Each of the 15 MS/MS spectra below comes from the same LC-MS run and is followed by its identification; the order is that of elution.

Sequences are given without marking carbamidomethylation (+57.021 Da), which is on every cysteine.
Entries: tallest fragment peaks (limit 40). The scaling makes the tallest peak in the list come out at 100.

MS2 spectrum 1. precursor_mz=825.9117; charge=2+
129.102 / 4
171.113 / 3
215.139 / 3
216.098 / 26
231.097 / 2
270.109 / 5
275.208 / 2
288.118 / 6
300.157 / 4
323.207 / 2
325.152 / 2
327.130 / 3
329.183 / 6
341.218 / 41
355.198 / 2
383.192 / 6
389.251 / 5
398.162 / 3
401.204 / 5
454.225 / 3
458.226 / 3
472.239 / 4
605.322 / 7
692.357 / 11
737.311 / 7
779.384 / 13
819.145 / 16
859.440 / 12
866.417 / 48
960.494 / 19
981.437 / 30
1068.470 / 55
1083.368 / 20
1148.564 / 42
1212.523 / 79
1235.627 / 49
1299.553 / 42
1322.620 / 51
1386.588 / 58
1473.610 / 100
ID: TNISSSTTSTASTAPPK (90%)
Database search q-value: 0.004
Assigned peaks: y_3 (341.218), y_9 (859.440), y_10 (960.494), y_12 (1148.564), y_13 (1235.627), y_14 (1322.620), b_2 (216.098), b_3 (329.183), y_1-H2O (129.102), y_3-H2O (323.207), y_10-NH3(2+) (472.239)

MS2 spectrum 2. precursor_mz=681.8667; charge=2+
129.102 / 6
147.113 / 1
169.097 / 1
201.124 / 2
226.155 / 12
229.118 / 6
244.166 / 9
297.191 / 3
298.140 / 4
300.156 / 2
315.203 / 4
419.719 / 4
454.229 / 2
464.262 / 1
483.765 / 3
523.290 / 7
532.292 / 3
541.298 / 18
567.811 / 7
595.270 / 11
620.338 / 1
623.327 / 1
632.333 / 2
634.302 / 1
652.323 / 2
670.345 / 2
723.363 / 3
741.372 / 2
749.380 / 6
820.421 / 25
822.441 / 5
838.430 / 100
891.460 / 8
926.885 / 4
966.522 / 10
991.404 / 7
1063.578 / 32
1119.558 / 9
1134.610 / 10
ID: VEAPKPAEPEAPK (99%)
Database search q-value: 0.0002
Assigned peaks: y_1 (147.113), y_2 (244.166), y_3 (315.203), y_5 (541.298), y_6 (670.345), y_7 (741.372), y_8 (838.430), y_8(2+) (419.719), y_9 (966.522), y_9(2+) (483.765), y_10 (1063.578), y_10(2+) (532.292), y_11 (1134.610), y_11(2+) (567.811), y_12(2+) (632.333), b_2 (229.118), b_3 (300.156), b_8 (822.441), b_11 (1119.558), y_1-H2O (129.102), y_2-H2O (226.155), y_3-H2O (297.191), y_5-H2O (523.290), y_6-H2O (652.323), y_7-H2O (723.363), y_8-H2O (820.421), y_12-H2O(2+) (623.327), a_2 (201.124), internal AP (169.097), internal EAP (298.140), internal PAEPEA (595.270), internal PKPAEP (620.338)

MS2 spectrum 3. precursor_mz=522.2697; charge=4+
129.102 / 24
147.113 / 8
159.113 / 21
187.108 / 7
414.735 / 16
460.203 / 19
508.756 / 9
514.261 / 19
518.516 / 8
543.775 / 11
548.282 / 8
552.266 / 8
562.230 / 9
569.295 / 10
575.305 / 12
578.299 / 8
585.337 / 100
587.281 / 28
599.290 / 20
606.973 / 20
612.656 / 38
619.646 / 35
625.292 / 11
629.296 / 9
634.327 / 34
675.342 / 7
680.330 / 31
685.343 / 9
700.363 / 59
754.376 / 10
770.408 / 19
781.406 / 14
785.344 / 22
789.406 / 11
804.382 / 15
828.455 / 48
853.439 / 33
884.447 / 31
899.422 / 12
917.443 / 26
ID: SVILREM[Oxidation]EEVNKQTHEK (90%)
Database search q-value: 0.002
Assigned peaks: y_1 (147.113), y_4 (514.261), y_6 (770.408), y_7 (884.447), b_2 (187.108), b_9(2+) (552.266), y_1-H2O (129.102), y_5-NH3 (625.292), y_9-NH3(2+) (548.282), a_2 (159.113)

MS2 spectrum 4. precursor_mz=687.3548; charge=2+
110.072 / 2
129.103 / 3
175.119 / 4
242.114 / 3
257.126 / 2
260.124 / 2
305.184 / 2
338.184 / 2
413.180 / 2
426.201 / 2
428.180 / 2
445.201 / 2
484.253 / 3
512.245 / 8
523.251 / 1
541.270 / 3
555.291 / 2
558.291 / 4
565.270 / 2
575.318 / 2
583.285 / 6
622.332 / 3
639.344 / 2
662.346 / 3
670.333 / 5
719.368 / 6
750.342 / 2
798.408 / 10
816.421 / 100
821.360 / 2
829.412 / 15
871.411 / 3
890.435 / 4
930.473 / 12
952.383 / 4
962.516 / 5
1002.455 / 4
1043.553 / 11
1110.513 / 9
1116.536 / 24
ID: STAANLPGSGGGVASK (99%)
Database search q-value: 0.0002
Assigned peaks: y_3 (305.184), y_7 (575.318), y_8 (662.346), y_9 (719.368), y_10 (816.421), y_12 (1043.553), b_3 (260.124), b_5 (445.201), b_6 (558.291), y_1-H2O (129.103), y_10-H2O (798.408), b_3-H2O (242.114), b_5-NH3 (428.180), b_6-NH3 (541.270), internal AAN (257.126), internal PGSGGG (413.180)

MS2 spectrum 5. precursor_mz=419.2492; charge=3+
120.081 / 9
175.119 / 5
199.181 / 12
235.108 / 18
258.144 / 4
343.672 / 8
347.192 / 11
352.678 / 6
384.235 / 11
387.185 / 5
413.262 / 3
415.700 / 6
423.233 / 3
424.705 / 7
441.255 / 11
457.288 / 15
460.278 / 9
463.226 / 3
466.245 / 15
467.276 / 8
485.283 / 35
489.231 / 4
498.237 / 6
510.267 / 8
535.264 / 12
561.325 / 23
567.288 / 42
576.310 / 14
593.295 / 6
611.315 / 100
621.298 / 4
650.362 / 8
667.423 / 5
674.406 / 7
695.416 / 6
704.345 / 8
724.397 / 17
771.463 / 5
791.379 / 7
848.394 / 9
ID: RLNTPLTLAEK (99%)
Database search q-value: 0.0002
Assigned peaks: y_3 (347.192), y_4 (460.278), y_5 (561.325), y_6 (674.406), y_7 (771.463), b_3 (384.235), b_4 (485.283), b_6 (695.416), y_2-H2O (258.144), b_4-H2O (467.276), a_4 (457.288), a_6 (667.423)
Probably mixed in: DFFGSHTYQR, 3+, precursor 419.86. Ions: y_1 (175.119), y_3 (466.245), y_4 (567.288), y_5 (704.345), y_6 (791.379)

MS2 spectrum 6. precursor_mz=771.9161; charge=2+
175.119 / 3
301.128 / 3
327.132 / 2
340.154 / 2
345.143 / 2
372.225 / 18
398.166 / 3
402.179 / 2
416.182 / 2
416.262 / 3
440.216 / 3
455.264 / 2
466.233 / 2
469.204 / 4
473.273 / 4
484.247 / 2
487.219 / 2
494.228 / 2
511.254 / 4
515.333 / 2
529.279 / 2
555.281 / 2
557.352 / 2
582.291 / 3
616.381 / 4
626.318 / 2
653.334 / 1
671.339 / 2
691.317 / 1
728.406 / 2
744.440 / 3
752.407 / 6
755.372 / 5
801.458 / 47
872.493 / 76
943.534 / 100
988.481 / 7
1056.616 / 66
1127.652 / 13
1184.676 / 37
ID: AASEGALAAGQTVGAIR (99%)
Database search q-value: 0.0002
Assigned peaks: y_1 (175.119), y_4 (416.262), y_5 (515.333), y_6 (616.381), y_7 (744.440), y_8 (801.458), y_9 (872.493), y_10 (943.534), y_11 (1056.616), y_12 (1127.652), y_13 (1184.676), b_5 (416.182), b_6 (487.219), b_8 (671.339), b_5-H2O (398.166), b_6-H2O (469.204), b_7-H2O (582.291), b_8-H2O (653.334), internal ASEG (345.143)

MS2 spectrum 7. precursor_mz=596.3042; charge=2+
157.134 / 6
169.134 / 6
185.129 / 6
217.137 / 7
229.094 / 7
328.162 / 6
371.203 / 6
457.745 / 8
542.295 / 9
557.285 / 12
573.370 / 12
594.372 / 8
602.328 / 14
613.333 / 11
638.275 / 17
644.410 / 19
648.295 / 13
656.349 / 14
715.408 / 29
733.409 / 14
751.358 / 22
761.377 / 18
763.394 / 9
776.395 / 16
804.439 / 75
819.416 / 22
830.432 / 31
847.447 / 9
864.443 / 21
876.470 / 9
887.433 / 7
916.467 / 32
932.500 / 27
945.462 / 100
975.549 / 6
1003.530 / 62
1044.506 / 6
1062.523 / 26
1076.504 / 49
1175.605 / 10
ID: NNVIIGGDDFK (90%)
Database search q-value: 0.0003
Assigned peaks: y_6 (638.275), y_7 (751.358), y_8 (864.443), b_2 (229.094), b_3 (328.162)

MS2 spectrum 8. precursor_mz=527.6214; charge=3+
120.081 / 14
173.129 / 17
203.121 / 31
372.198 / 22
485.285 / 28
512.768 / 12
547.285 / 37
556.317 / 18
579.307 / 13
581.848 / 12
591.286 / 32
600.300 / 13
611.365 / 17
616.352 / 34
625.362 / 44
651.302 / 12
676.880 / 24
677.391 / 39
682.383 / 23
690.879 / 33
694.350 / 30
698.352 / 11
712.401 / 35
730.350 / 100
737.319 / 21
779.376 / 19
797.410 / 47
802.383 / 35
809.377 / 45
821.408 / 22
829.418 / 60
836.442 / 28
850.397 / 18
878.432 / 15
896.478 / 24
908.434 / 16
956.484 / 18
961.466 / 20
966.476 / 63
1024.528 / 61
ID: MVLAAAGAVDHDALVK (90%)
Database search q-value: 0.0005
Assigned peaks: y_6 (682.383), y_7 (797.410), y_8 (896.478), y_10 (1024.528), y_10(2+) (512.768), a_2 (203.121)

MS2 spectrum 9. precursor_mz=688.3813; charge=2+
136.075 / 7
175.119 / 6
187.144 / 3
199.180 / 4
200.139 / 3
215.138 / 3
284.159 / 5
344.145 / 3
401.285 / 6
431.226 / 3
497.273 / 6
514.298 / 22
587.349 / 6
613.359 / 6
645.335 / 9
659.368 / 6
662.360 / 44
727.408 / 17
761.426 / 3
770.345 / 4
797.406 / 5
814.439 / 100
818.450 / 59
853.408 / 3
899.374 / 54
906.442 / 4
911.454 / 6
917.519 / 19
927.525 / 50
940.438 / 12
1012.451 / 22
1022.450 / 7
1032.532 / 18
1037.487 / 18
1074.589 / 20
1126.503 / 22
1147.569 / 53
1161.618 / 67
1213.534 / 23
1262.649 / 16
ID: ITSFISNVPIER (99%)
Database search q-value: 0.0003
Assigned peaks: y_1 (175.119), y_4 (514.298), y_5 (613.359), y_6 (727.408), y_7 (814.439), y_8 (927.525), y_9 (1074.589), y_10 (1161.618), b_2 (215.138), y_4-NH3 (497.273), y_7-NH3 (797.406), b_3-H2O (284.159), b_4-H2O (431.226), a_2 (187.144)

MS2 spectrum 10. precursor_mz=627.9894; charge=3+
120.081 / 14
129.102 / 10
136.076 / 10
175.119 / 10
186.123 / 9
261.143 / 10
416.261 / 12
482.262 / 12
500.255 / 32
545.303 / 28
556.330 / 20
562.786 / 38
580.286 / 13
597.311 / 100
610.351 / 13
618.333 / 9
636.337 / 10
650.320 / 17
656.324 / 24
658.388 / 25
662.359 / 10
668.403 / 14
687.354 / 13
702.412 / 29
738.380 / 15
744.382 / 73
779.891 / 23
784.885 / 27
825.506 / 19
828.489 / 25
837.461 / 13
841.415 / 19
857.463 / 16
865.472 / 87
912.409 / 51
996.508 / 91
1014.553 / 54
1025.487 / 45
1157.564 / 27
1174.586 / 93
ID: GKYEATFDIIFPPNNR (99%)
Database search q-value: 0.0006
Assigned peaks: y_1 (175.119), y_4 (500.255), y_5 (597.311), y_6 (744.382), y_7 (857.463), b_2 (186.123), b_6 (650.320), b_8 (912.409), b_9 (1025.487), y_5-NH3 (580.286), immonium F (120.081), immonium Y (136.076)

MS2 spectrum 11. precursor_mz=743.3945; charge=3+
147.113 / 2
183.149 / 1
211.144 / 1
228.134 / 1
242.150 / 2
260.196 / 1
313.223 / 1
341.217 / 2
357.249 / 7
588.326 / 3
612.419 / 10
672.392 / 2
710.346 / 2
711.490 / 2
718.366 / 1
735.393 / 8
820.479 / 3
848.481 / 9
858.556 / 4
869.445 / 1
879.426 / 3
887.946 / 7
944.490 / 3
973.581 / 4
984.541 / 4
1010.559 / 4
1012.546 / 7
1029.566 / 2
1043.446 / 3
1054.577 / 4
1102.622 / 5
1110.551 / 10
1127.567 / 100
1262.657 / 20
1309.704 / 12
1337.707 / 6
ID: IGAVLPDNSVCEDFVPVIKR (90%)
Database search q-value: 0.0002
Assigned peaks: y_5 (612.419), y_6 (711.490), y_7 (858.556), y_8 (973.581), y_9 (1102.622), y_10 (1262.657), y_15(2+) (887.946), y_16(2+) (944.490), b_3 (242.150), b_4 (341.217), y_15-NH3(2+) (879.426), a_4 (313.223), internal GAV (228.134)
Probably mixed in: RGFVQFIYDPIK, 2+, precursor 741.91. Ions: y_1 (147.113), y_2 (260.196), y_3 (357.249), b_5 (588.326), b_6 (735.393), b_7 (848.481)

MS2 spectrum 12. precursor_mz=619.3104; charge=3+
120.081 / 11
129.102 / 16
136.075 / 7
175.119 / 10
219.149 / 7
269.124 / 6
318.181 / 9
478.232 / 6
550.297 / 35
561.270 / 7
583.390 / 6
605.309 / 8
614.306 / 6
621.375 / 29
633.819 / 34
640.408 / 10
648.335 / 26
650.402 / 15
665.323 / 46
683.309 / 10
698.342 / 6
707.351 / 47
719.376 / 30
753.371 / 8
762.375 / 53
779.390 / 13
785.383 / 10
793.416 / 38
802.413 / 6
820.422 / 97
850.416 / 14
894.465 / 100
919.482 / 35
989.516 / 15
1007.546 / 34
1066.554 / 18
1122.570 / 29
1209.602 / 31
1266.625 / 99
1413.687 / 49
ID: GVGTQFGSDITKDFLDR (99%)
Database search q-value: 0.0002
Assigned peaks: y_1 (175.119), y_4 (550.297), y_5 (665.323), y_6 (793.416), y_7 (894.465), y_8 (1007.546), y_9 (1122.570), y_10 (1209.602), y_10(2+) (605.309), y_11 (1266.625), y_11(2+) (633.819), y_12 (1413.687), y_12(2+) (707.351), y_15(2+) (850.416), y_12-H2O(2+) (698.342), y_13-H2O(2+) (762.375), a_2 (129.102), immonium F (120.081)

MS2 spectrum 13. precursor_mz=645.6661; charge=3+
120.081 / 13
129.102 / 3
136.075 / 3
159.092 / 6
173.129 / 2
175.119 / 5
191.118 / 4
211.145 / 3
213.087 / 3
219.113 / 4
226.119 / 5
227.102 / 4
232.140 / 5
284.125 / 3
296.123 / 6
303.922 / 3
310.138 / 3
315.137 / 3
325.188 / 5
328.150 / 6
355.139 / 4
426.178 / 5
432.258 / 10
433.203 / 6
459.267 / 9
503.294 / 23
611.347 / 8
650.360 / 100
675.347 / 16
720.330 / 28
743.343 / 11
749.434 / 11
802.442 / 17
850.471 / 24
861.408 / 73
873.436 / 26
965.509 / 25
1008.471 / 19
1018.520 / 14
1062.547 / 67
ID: FAVDPETLPDTVFASIGR (99%)
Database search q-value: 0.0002
Assigned peaks: y_1 (175.119), y_2 (232.140), y_4 (432.258), y_5 (503.294), y_6 (650.360), y_7 (749.434), y_8 (850.471), y_9 (965.509), y_10 (1062.547), b_2 (219.113), b_4 (433.203), b_8 (873.436), a_2 (191.118), internal LP (211.145), internal DP (213.087), internal PE (227.102), internal PET-H2O (310.138), internal PET (328.150), immonium F (120.081)

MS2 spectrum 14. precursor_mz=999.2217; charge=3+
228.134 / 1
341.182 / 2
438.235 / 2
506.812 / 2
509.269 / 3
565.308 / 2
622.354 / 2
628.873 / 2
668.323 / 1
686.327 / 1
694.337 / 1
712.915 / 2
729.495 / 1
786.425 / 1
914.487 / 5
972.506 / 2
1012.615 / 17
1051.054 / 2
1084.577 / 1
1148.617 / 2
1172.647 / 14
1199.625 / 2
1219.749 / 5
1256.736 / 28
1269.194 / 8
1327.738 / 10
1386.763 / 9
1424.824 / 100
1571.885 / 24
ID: [Acetyl]-AINPALVTTGTTELFPAPFPGESILLKR (90%)
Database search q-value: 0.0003
Assigned peaks: y_6 (729.495), y_9 (1012.615), y_9(2+) (506.812), y_11 (1256.736), y_11(2+) (628.873), y_13 (1424.824), y_13(2+) (712.915), y_14 (1571.885), b_3 (341.182), b_4 (438.235), b_5 (509.269), b_6 (622.354), internal IN (228.134)

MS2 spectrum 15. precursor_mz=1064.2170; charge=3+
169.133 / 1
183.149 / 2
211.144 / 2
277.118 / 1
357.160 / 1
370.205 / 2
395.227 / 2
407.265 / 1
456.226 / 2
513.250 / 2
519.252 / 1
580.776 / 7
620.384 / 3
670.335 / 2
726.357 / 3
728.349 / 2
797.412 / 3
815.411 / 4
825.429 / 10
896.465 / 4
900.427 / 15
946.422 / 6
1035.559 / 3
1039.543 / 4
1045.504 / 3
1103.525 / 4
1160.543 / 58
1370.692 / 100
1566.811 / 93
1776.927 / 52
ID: FELEAPAGMVGVNVPIPVPLPYFSFTGWR (90%)
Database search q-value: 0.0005
Assigned peaks: y_7 (900.427), y_9 (1160.543), y_9(2+) (580.776), y_11 (1370.692), y_13 (1566.811), y_15 (1776.927), b_2 (277.118), b_4 (519.252), b_9 (946.422), b_10 (1045.504), internal PI-CO (183.149), internal PI (211.144), internal PAGM (357.160), internal VGVN (370.205), internal VPIP (407.265), internal PAGMV (456.226), internal PAGMVG (513.250)

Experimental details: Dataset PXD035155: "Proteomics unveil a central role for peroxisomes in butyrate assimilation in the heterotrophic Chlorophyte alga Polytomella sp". The sample under study is from Polytomella sp. SAG 198.80. Proteolytic enzyme: trypsin. The spectra were recorded on Q Exactive HF.